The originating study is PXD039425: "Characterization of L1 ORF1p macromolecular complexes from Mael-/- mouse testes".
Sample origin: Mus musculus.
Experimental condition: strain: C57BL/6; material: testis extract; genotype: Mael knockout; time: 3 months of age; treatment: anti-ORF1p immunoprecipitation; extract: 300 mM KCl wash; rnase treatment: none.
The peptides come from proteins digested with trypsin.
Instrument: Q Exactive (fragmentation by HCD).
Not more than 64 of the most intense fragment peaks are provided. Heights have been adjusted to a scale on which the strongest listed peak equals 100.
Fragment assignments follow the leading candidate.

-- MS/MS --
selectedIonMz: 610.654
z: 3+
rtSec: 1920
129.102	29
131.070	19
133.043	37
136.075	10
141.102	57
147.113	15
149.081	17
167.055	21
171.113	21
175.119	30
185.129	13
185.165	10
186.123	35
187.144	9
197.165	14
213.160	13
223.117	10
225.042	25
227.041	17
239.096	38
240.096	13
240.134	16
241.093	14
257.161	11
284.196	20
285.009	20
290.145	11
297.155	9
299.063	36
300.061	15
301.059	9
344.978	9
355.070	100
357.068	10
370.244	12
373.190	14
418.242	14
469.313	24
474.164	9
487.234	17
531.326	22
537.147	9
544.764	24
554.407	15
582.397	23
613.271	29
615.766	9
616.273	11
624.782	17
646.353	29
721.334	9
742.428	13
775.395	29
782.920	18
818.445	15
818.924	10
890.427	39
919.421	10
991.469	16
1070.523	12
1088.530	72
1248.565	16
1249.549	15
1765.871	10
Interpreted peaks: y1 +R at 175.119 | y2 +D at 290.145 | y3 +K at 418.242 | y4 +L at 531.326 | y5 +D at 646.353 | y6 +E at 775.395 | y7 +D at 890.427 | y8 +T at 991.469 | y9 +P at 1088.530 | y9++ at 544.764 | y10 +C(cam) at 1248.565 | y10++ at 624.782 | b1 +(cam)-K at 186.123 | b2 +A at 257.161 | b3 +I at 370.244 | b4 +V at 469.313 | b5 +I at 582.397 | b6 +C(cam) at 742.428 | y8-H2O++ at 487.234 | y10-NH3++ at 616.273 | b2-NH3 at 240.134 | internal AIV at 284.196 | internal VIC(cam) at 373.190 | internal C(cam)PTD at 474.164 | Imm-C(cam) at 133.043
Peptide call: (cam)-KAIVIC(cam)PTDEDLKDR 65% or K(cam)AIVIC(cam)PTDEDLKDR 20%
The fragments leave the site open.
Protein: Heterogeneous nuclear ribonucleoprotein U-like protein 1 (Hnrnpul1, Q8VDM6)
Taxon: Mus musculus
Measured neutral mass: 1828.940 Da